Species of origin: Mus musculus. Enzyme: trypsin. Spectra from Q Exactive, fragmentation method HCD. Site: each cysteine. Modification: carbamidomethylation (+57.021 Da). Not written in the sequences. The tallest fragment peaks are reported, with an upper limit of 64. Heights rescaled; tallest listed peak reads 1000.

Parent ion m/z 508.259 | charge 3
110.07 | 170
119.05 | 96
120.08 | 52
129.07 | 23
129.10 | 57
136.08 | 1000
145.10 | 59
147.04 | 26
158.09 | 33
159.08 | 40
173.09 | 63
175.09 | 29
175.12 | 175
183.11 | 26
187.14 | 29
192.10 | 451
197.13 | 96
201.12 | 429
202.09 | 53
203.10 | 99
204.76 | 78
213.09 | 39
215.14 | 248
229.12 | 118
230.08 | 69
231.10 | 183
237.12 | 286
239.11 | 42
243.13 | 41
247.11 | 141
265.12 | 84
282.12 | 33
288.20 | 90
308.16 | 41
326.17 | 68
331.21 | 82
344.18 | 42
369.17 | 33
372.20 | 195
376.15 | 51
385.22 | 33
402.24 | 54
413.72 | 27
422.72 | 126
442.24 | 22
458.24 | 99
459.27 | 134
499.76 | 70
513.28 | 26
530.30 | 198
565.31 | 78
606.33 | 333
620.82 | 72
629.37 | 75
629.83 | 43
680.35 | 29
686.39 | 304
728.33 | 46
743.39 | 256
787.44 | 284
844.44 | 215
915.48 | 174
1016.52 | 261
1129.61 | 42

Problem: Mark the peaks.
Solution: {"175.12": "y1", "331.21": "y3", "459.27": "y4", "606.33": "y5", "743.39": "y6", "372.20": "y6++", "844.44": "y7", "422.72": "y7++", "915.48": "y8", "458.24": "y8++", "1016.52": "y9", "1129.61": "y10", "565.31": "y10++", "629.83": "y11++", "680.35": "y12++", "265.12": "b2", "158.09": "y1-NH3", "442.24": "y4-NH3", "413.72": "y7-H2O++", "499.76": "y9-H2O++", "620.82": "y11-H2O++", "247.11": "b2-H2O", "376.15": "b3-H2O", "237.12": "a2", "145.10": "int(TA-CO)", "173.09": "int(TA)", "187.14": "int(IT-CO)", "197.13": "int(IT-H2O)", "203.10": "int(TE-CO)", "213.09": "int(TE-H2O)", "215.14": "int(IT)", "231.10": "int(TE)", "239.11": "int(TH)", "243.13": "int(EI)", "326.17": "int(TEI-H2O)", "344.18": "int(TEI)", "110.07": "immonium H", "120.08": "immonium F", "136.08": "immonium Y"}

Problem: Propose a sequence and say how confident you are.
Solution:
* YTEITATHFQGVR, 99%
Likely also present: DLTGVQNLR (2+), giving b2 229.12, y2 288.20, y3 402.24, y4 530.30, y5 629.37, y6 686.39, y7 787.44